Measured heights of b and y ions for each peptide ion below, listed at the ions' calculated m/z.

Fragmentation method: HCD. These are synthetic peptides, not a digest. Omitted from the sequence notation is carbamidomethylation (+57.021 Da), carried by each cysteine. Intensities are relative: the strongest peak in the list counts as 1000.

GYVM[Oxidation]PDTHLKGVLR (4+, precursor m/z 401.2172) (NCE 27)
```text
175.119: 30 y1
221.092: 100 b2
274.848: 10 y7^3+
286.698: 20 y5^2+
288.203: 30 y2
308.531: 40 y8^3+
320.160: 30 b3
343.240: 20 y6^2+
379.224: 160 y10^3+
411.769: 60 y7^2+
428.236: 80 y11^3+
444.293: 110 y4
461.259: 20 y12^3+
462.293: 200 y8^2+
519.806: 100 y9^2+
568.333: 1000 y10^2+
572.388: 130 y5
641.850: 60 y11^2+
685.472: 80 y6
822.531: 20 y7
923.578: 10 y8
```

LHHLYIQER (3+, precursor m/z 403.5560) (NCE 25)
```text
175.119: 120 y1
194.608: 10 b3^2+
216.614: 20 y3^2+
251.150: 210 b2
273.156: 70 y4^2+
304.162: 180 y2
332.682: 190 b5^2+
354.687: 30 y5^2+
388.209: 440 b3
432.220: 1000 y3
453.253: 10 b7^2+
479.759: 170 y7^2+
501.293: 280 b4
545.304: 660 y4
548.288: 350 y8^2+
664.357: 290 b5
708.367: 180 y5
777.441: 20 b6
821.452: 80 y6
958.510: 20 y7
```

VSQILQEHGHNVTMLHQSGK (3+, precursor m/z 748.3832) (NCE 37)
```text
147.113: 167 y1
187.108: 346 b2
204.134: 282 y2
291.166: 680 y3
315.166: 603 b3
419.225: 769 y4
428.250: 205 b4
556.284: 1000 y5
622.313: 205 b11^2+
669.368: 385 y6
723.357: 308 y13^2+
800.408: 308 y7
901.456: 744 y8
908.450: 628 y16^2+
964.992: 231 y17^2+
1000.524: 308 y9
1020.508: 141 b18^2+
1072.537: 128 y19^2+
1114.567: 321 y10
1251.626: 231 y11
1308.648: 295 y12
1445.707: 90 y13
```

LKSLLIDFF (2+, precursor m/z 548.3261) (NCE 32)
```text
166.086: 1000 y1
242.186: 170 b2
313.155: 510 y2
329.218: 90 b3
392.252: 60 b7^2+
428.182: 30 y3
442.302: 180 b4
541.266: 20 y4
555.386: 310 b5
668.471: 160 b6
783.497: 370 b7
930.566: 60 b8
982.561: 20 y8
```

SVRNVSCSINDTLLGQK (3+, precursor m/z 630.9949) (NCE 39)
```text
147.113: 560 y1
187.108: 110 b2
275.171: 120 y2
278.664: 90 b5^2+
322.180: 140 b6^2+
332.193: 1000 y3
343.209: 140 b3
445.277: 640 y4
457.252: 460 b4
556.320: 540 b5
558.361: 310 y5
643.352: 520 b6
659.409: 300 y6
774.436: 370 y7
780.396: 40 b14^2+
803.383: 250 b7
888.479: 760 y8
890.415: 690 b8
1001.563: 70 y9
1003.499: 130 b9
1088.595: 80 y10
1232.569: 60 b11
```

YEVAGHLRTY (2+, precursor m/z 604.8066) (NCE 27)
```text
182.081: 34 y1
283.129: 34 y2
293.113: 1000 b2
345.190: 45 y5^2+
373.701: 80 y6^2+
392.182: 250 b3
409.219: 193 y7^2+
439.230: 114 y3
458.754: 648 y8^2+
463.219: 45 b4
463.746: 68 b8^2+
514.270: 159 b9^2+
523.275: 239 y9^2+
552.314: 193 y4
657.299: 68 b6
689.373: 205 y5
746.394: 682 y6
770.383: 34 b7
817.432: 920 y7
916.500: 670 y8
926.484: 34 b8
1027.532: 23 b9
1045.542: 125 y9
```

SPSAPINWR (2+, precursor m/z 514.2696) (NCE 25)
```text
175.119: 20 y1
185.092: 210 b2
272.124: 100 b3
343.161: 180 b4
343.193: 300 y5^2+
361.198: 10 y2
378.711: 30 y6^2+
422.227: 10 y7^2+
470.754: 310 y8^2+
475.241: 40 y3
588.325: 30 y4
685.378: 1000 y5
756.415: 160 y6
843.447: 360 y7
```

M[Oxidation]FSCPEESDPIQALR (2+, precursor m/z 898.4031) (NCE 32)
```text
175.119: 130 y1
288.203: 50 y2
295.111: 560 b2
359.240: 90 y3
382.143: 140 b3
487.299: 110 y4
627.820: 100 y11^2+
697.436: 1000 y6
707.835: 40 y12^2+
812.462: 70 y7
1028.537: 190 y9
1157.580: 100 y10
1254.632: 800 y11
1414.663: 110 y12
1501.695: 150 y13
```